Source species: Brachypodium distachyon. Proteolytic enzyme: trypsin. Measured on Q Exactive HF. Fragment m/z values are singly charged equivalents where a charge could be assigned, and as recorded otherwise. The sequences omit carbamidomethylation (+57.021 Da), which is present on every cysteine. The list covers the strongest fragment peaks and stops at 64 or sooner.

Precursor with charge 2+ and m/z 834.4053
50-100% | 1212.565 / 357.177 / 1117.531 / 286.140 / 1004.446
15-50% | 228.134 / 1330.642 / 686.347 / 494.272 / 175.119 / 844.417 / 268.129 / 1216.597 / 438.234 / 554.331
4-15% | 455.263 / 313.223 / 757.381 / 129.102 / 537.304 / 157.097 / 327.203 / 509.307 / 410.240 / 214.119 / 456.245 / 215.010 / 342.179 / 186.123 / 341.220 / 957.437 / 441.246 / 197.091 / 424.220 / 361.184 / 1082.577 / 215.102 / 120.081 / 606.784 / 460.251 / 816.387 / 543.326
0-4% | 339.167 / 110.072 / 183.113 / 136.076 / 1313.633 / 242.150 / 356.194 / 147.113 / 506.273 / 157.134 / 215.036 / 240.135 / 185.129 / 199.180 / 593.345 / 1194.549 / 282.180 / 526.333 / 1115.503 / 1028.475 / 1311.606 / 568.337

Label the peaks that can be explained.
int GV-CO = 129.102, immonium Y = 136.076, int GV = 157.097, y1 = 175.119, b2-H2O = 197.091, b2 = 215.102, int AAV = 242.150, b3-H2O = 268.129, b3 = 286.140, b4-H2O = 339.167, b4 = 357.177, b5-H2O = 438.234, b5 = 456.245, y4 = 494.272, y12²⁺ = 606.784, y9 = 957.437, y10 = 1028.475, y11 = 1115.503, y12-H2O = 1194.549, y12 = 1212.565, b15 = 1330.642

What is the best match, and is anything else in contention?
[+42.0106]-ATAAVPSAGYGADGVYR (confidence 99%)

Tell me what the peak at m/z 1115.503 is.
Ion y11 is the peak at m/z 1115.503: the last 11 residues (SAGYGADGVYR), charge 1+.